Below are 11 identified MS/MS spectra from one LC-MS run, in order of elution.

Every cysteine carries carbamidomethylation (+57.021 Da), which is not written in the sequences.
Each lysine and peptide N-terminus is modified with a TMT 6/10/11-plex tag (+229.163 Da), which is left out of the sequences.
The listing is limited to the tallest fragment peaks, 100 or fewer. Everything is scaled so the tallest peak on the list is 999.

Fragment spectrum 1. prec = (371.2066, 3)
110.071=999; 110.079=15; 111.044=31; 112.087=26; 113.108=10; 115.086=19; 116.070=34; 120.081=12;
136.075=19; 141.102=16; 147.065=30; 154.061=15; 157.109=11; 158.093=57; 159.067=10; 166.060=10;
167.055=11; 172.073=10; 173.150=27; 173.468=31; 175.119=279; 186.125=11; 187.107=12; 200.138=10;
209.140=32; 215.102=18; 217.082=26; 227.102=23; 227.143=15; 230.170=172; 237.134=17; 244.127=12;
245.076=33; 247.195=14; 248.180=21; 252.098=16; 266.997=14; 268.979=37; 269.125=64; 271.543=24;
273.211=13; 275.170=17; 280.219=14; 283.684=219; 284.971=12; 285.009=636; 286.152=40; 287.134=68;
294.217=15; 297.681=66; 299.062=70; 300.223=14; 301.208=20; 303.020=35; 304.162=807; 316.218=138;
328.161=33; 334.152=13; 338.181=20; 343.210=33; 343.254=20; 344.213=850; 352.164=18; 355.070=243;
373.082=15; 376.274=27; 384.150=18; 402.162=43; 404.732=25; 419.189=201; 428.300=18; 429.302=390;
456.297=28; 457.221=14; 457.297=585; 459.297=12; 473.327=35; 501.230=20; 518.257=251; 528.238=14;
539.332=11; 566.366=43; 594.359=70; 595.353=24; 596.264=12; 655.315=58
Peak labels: 175.119 -> y1 | 304.162 -> y2 | 419.189 -> y3 | 518.257 -> y4 | 655.315 -> y5 | 328.161 -> y5^2+ | 344.213 -> b1 | 457.297 -> b2 | 594.359 -> b3 | 297.681 -> b3^2+ | 404.732 -> b5^2+ | 157.109 -> y1-H2O | 158.093 -> y1-NH3 | 286.152 -> y2-H2O | 287.134 -> y2-NH3 | 402.162 -> y3-NH3 | 501.230 -> y4-NH3 | 316.218 -> a1 | 429.302 -> a2 | 566.366 -> a3 | 187.107 -> int(VD-CO) | 209.140 -> int(HV-CO) | 215.102 -> int(VD) | 217.082 -> int(DE-CO) | 237.134 -> int(HV) | 245.076 -> int(DE) | 352.164 -> int(HVD) | 110.071 -> Imm-H | 112.087 -> Imm-R-NH3 | 230.170 -> cleaved tag
Candidate sequences:
  NLHVDER	99%

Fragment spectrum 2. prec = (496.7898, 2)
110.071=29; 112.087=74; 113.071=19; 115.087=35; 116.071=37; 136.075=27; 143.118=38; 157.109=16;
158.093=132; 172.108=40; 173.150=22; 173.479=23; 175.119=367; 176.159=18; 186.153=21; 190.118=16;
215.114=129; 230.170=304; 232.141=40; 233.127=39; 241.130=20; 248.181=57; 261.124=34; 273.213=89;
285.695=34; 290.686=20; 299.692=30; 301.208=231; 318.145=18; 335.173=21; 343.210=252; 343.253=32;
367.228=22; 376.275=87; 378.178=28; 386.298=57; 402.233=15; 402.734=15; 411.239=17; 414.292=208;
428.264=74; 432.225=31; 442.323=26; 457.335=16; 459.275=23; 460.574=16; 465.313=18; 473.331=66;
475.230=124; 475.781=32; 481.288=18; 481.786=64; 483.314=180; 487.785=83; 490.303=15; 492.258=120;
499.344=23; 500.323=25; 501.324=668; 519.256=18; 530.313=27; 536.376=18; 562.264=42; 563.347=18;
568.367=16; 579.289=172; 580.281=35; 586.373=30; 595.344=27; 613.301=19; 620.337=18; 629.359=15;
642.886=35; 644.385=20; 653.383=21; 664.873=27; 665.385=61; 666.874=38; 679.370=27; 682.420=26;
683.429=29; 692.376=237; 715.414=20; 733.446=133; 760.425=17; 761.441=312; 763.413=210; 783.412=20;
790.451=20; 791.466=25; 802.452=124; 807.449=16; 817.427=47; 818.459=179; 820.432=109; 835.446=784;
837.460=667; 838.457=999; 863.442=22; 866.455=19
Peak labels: 175.119 -> y1 | 232.141 -> y2 | 492.258 -> y4 | 579.289 -> y5 | 692.376 -> y6 | 301.208 -> b1 | 414.292 -> b2 | 501.324 -> b3 | 761.441 -> b5 | 818.459 -> b6 | 157.109 -> y1-H2O | 158.093 -> y1-NH3 | 215.114 -> y2-NH3 | 378.178 -> y3-NH3 | 475.230 -> y4-NH3 | 562.264 -> y5-NH3 | 483.314 -> b3-H2O | 273.213 -> a1 | 386.298 -> a2 | 473.331 -> a3 | 733.446 -> a5 | 487.785 -> precursor-H2O^2+ | 318.145 -> int(PYG) | 112.087 -> Imm-R-NH3 | 136.075 -> Imm-Y | 230.170 -> cleaved tag
Candidate sequences:
  AISPYGR	90%

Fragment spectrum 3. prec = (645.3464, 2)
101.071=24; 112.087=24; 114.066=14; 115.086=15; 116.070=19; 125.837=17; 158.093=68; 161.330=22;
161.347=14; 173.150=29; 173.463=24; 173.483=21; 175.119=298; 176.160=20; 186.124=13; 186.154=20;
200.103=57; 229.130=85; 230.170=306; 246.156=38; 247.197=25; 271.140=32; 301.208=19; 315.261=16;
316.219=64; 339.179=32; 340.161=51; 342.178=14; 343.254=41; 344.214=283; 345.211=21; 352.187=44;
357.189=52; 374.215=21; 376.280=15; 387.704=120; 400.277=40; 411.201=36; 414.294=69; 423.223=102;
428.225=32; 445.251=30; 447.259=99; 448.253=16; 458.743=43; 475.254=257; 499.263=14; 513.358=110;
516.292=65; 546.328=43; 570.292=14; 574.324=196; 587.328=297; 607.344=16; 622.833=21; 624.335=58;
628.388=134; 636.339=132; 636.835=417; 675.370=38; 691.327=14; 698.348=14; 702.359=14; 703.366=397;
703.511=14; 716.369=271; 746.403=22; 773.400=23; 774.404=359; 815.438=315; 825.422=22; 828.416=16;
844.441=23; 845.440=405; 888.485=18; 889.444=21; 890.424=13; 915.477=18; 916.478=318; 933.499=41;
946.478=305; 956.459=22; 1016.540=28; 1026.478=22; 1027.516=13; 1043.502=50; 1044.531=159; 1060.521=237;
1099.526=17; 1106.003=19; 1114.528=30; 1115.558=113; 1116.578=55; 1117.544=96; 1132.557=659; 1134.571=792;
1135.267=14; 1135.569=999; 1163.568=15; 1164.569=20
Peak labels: 175.119 -> y1 | 246.156 -> y2 | 374.215 -> y3 | 445.251 -> y4 | 516.292 -> y5 | 587.328 -> y6 | 716.369 -> y7 | 815.438 -> y8 | 946.478 -> y9 | 344.214 -> b1 | 475.254 -> b2 | 574.324 -> b3 | 703.366 -> b4 | 774.404 -> b5 | 845.440 -> b6 | 916.478 -> b7 | 1044.531 -> b8 | 158.093 -> y1-NH3 | 229.130 -> y2-NH3 | 357.189 -> y3-NH3 | 428.225 -> y4-NH3 | 499.263 -> y5-NH3 | 828.416 -> b6-NH3 | 1027.516 -> b8-NH3 | 316.219 -> a1 | 447.259 -> a2 | 546.328 -> a3 | 675.370 -> a4 | 746.403 -> a5 | 888.485 -> a7 | 1016.540 -> a8 | 636.339 -> precursor-H2O^2+ | 636.835 -> precursor-NH3^2+ | 200.103 -> int(AQ) | 271.140 -> int(AAQ) | 342.178 -> int(AAAQ) | 101.071 -> Imm-Q | 112.087 -> Imm-R-NH3 | 230.170 -> cleaved tag
Candidate sequences:
  NMVEAAAQAR	99%

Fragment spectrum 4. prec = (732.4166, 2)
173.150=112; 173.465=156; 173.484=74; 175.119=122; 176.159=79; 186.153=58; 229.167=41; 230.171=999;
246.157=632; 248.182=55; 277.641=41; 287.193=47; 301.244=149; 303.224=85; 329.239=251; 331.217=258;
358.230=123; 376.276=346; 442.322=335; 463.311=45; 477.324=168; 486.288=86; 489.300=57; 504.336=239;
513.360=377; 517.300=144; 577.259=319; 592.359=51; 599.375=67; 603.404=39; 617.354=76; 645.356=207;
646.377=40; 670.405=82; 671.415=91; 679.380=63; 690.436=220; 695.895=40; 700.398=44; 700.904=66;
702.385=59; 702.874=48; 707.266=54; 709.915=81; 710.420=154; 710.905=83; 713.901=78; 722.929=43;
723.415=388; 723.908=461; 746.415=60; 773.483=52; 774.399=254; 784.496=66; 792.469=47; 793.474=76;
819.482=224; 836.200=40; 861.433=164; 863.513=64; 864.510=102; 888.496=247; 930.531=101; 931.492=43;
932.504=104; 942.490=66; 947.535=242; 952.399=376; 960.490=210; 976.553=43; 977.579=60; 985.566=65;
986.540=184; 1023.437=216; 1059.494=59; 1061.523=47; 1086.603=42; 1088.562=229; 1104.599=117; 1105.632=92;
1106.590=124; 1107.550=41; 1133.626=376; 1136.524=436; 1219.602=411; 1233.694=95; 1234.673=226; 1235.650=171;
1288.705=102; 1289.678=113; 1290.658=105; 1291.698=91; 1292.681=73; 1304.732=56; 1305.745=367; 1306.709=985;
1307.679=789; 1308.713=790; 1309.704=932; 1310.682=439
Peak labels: 376.276 -> y1 | 504.336 -> y2 | 603.404 -> y3 | 690.436 -> y4 | 819.482 -> y5 | 947.535 -> y6 | 1133.626 -> y7 | 331.217 -> b1 | 517.300 -> b2 | 645.356 -> b3 | 774.399 -> b4 | 861.433 -> b5 | 960.490 -> b6 | 1088.562 -> b7 | 942.490 -> b6-H2O | 303.224 -> a1 | 489.300 -> a2 | 617.354 -> a3 | 932.504 -> a6 | 723.415 -> precursor-H2O^2+ | 723.908 -> precursor-NH3^2+ | 230.171 -> cleaved tag
Candidate sequences:
  TWQESVQK	99%
Apparently also in the isolation window: VLAPYDSEDAR, charge 2, m/z 732.88; its peaks: 175.119 -> y1 | 246.157 -> y2 | 442.322 -> b2 | 513.360 -> b3 | 577.259 -> y5 | 773.483 -> b5 | 952.399 -> y8 | 1023.437 -> y9 | 1136.524 -> y10 | 1219.602 -> b9

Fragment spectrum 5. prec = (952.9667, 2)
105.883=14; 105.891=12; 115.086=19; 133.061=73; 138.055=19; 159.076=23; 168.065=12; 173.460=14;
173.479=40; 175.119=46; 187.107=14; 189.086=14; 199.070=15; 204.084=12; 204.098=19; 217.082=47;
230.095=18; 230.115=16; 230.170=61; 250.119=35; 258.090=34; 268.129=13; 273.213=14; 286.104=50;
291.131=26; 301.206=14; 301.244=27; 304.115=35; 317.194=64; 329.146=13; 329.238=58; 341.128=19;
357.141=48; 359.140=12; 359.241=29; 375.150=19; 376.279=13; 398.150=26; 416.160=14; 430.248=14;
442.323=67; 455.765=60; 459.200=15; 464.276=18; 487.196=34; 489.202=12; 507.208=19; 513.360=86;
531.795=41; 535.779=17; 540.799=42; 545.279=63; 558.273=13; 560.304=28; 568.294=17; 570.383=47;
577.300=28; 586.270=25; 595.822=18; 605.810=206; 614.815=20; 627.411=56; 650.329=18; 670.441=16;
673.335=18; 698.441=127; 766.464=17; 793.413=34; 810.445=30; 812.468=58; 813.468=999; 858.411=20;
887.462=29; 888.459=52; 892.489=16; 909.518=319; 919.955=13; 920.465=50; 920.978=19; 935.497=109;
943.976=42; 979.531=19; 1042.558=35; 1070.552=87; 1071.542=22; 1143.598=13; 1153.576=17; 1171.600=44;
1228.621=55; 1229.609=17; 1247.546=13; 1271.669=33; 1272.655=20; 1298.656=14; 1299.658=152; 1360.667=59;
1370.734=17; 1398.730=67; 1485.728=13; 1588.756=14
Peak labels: 175.119 -> y1 | 317.194 -> y3 | 1360.667 -> y13 | 301.206 -> b1 | 430.248 -> b2 | 545.279 -> b3 | 673.335 -> b5 | 858.411 -> b7 | 1247.546 -> b10 | 1588.756 -> b13 | 273.213 -> a1 | 943.976 -> precursor-H2O^2+ | 230.170 -> cleaved tag
Candidate sequences:
  AEDGAGQCTQLLDAAR	90%

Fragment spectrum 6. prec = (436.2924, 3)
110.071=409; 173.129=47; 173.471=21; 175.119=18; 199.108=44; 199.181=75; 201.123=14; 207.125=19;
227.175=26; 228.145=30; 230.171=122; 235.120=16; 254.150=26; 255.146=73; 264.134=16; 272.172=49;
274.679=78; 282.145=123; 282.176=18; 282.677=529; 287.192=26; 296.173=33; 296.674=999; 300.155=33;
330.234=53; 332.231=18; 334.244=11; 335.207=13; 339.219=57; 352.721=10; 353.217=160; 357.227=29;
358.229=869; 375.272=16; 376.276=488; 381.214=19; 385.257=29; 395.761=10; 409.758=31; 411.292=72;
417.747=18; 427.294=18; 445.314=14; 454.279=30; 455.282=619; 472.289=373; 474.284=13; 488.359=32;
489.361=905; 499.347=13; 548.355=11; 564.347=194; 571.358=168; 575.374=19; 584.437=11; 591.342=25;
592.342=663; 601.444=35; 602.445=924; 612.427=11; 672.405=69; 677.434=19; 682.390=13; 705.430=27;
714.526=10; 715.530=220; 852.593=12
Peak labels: 376.276 -> y1 | 489.361 -> y2 | 602.445 -> y3 | 715.530 -> y4 | 852.593 -> y5 | 287.192 -> b1 | 358.229 -> b2 | 455.282 -> b3 | 592.342 -> b4 | 296.674 -> b4^2+ | 705.430 -> b5 | 353.217 -> b5^2+ | 409.758 -> b6^2+ | 584.437 -> y3-H2O | 330.234 -> a2 | 564.347 -> a4 | 677.434 -> a5 | 199.181 -> int(II-CO) | 207.125 -> int(PH-CO) | 227.175 -> int(II) | 235.120 -> int(PH) | 110.071 -> Imm-H | 230.171 -> cleaved tag
Candidate sequences:
  GAPHIILK	99%

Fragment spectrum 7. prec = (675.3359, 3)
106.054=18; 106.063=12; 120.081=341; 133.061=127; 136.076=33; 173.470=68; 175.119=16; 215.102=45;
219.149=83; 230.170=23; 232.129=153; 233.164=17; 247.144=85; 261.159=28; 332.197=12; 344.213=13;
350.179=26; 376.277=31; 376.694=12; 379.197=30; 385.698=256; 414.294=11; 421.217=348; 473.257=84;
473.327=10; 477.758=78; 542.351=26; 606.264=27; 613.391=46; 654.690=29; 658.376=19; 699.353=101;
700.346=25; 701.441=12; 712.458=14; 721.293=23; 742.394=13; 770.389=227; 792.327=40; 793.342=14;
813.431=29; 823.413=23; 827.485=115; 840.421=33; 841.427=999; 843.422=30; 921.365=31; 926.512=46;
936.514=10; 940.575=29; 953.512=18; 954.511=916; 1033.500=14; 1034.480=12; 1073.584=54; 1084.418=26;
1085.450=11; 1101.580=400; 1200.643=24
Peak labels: 175.119 -> y1 | 606.264 -> y5 | 721.293 -> y6 | 792.327 -> y7 | 921.365 -> y8 | 1084.418 -> y9 | 414.294 -> b2 | 542.351 -> b3 | 613.391 -> b4 | 712.458 -> b5 | 827.485 -> b6 | 940.575 -> b7 | 136.076 -> Imm-Y | 230.170 -> cleaved tag
Candidate sequences:
  AIQAVDIYEADGENMR	90%

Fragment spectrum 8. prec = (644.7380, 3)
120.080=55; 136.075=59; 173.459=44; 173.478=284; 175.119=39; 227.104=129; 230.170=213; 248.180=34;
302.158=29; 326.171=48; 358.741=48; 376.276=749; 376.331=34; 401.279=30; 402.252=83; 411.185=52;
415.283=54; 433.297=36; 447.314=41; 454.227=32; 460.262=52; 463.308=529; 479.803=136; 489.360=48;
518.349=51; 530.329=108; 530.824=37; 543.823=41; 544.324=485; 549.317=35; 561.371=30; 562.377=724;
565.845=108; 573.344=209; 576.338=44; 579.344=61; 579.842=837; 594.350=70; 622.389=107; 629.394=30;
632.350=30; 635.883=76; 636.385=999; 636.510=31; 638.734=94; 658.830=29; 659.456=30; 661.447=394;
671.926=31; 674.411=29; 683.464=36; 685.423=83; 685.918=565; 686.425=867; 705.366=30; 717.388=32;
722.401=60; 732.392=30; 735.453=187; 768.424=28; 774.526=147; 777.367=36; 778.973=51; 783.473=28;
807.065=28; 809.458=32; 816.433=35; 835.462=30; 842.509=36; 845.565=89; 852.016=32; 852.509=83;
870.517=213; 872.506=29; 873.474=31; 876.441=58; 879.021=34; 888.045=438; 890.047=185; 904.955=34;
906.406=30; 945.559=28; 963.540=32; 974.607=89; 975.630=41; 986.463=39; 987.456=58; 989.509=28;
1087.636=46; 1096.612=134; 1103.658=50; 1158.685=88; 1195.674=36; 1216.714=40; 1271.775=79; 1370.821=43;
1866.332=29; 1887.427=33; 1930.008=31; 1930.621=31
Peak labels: 376.276 -> y1 | 463.308 -> y2 | 562.377 -> y3 | 661.447 -> y4 | 774.526 -> y5 | 845.565 -> y6 | 974.607 -> y7 | 1103.658 -> y8 | 1216.714 -> y9 | 358.741 -> b2^2+ | 415.283 -> b3^2+ | 479.803 -> b4^2+ | 1087.636 -> b5 | 544.324 -> b5^2+ | 1158.685 -> b6 | 579.842 -> b6^2+ | 1271.775 -> b7 | 636.385 -> b7^2+ | 1370.821 -> b8 | 685.918 -> b8^2+ | 735.453 -> b9^2+ | 778.973 -> b10^2+ | 543.823 -> y8-NH3^2+ | 638.734 -> precursor-H2O^3+ | 230.170 -> cleaved tag | 686.425 -> b8^2+ 13C
Candidate sequences:
  KELEEALVVSK	99%

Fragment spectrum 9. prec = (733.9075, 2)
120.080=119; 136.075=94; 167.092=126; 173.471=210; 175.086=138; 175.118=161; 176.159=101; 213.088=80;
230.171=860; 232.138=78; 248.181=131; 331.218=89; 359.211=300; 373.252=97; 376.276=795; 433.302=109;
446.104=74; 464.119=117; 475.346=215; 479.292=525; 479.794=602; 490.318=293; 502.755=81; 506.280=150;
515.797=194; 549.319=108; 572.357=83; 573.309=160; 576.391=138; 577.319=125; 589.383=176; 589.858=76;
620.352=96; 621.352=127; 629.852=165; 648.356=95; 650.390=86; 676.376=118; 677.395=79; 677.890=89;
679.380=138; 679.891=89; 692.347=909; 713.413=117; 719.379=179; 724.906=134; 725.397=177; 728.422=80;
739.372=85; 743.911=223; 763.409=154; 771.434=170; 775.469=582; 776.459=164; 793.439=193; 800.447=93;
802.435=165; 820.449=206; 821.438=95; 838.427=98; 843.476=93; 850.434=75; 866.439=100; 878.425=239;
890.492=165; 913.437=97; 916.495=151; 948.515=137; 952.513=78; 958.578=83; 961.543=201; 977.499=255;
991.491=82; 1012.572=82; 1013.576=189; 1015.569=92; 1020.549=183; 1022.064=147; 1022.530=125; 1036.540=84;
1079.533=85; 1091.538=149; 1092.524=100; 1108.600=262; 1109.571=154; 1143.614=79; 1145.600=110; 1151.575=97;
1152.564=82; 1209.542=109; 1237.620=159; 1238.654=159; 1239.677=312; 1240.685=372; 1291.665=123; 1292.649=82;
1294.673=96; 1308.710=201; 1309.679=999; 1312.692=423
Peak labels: 376.276 -> y1 | 490.318 -> y2 | 589.383 -> y3 | 775.469 -> y4 | 890.492 -> y5 | 961.543 -> y6 | 1108.600 -> y7 | 359.211 -> b1 | 506.280 -> b2 | 577.319 -> b3 | 692.347 -> b4 | 878.425 -> b5 | 977.499 -> b6 | 1091.538 -> b7 | 572.357 -> y3-NH3 | 331.218 -> a1 | 549.319 -> a3 | 850.434 -> a5 | 724.906 -> precursor-H2O^2+ | 725.397 -> precursor-NH3^2+ | 120.080 -> Imm-F | 230.171 -> cleaved tag
Candidate sequences:
  EFADWVNK	99%

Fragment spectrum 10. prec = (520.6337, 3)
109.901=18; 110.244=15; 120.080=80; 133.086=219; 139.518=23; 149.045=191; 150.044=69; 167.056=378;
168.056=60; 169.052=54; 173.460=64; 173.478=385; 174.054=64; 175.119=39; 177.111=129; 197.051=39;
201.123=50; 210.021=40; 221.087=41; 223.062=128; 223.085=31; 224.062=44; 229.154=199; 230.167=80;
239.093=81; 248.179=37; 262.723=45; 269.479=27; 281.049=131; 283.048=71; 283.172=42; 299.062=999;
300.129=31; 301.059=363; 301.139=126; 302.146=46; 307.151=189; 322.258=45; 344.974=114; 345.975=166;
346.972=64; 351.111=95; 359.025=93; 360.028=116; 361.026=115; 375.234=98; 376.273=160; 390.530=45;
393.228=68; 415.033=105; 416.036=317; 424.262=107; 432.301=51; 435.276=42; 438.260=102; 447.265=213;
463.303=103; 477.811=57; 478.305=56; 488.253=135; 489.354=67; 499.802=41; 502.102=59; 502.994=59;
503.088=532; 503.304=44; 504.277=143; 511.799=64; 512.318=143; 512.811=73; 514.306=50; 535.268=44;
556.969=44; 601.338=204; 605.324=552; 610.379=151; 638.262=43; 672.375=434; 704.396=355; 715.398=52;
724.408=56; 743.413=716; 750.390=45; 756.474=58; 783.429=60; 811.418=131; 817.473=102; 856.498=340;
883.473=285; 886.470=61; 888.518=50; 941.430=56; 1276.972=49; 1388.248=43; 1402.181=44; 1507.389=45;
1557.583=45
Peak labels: 175.119 -> y1 | 375.234 -> y3 | 504.277 -> y4 | 605.324 -> y5 | 704.396 -> y6 | 817.473 -> y7 | 888.518 -> y8 | 488.253 -> b2 | 601.338 -> b3 | 672.375 -> b4 | 743.413 -> b5 | 856.498 -> b6
Candidate sequences:
  EEIAALVTELSR	99%

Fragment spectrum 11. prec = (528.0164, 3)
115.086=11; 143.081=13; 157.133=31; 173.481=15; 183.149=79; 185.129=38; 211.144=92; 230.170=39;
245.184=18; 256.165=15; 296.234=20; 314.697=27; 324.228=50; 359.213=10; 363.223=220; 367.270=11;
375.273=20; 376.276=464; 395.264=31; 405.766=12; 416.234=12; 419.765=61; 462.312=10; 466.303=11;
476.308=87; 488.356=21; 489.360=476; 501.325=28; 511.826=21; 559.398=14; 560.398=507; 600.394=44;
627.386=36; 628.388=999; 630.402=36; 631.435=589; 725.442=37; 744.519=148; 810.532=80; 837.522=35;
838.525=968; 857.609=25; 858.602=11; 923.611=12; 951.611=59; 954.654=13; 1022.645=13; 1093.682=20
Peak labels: 376.276 -> y1 | 489.360 -> y2 | 245.184 -> y2^2+ | 560.398 -> y3 | 631.435 -> y4 | 744.519 -> y5 | 857.609 -> y6 | 954.654 -> y7 | 359.213 -> b1 | 416.234 -> b2 | 628.388 -> b4 | 725.442 -> b5 | 838.525 -> b6 | 951.611 -> b7 | 1022.645 -> b8 | 1093.682 -> b9 | 501.325 -> a3 | 600.394 -> a4 | 810.532 -> a6 | 923.611 -> a7 | 115.086 -> int(AA-CO) | 143.081 -> int(AA) | 157.133 -> int(IA-CO) | 183.149 -> int(PL-CO) | 185.129 -> int(IA) | 211.144 -> int(PL) | 256.165 -> int(IAA) | 324.228 -> int(PLI) | 395.264 -> int(PLIA) | 466.303 -> int(PLIAA) | 230.170 -> cleaved tag
Candidate sequences:
  EGLVPLIAAIK	99%

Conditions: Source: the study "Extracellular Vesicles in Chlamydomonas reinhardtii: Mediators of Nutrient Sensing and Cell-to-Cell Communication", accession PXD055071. The origin of the sample is Chlamydomonas reinhardtii. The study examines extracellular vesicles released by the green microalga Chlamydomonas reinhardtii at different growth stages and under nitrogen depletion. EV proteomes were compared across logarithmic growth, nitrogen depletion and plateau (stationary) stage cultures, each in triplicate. The sample: material: extracellular vesicles from culture medium. Cleaved with trypsin. Precursors were fragmented using HCD; instrument: Orbitrap Fusion.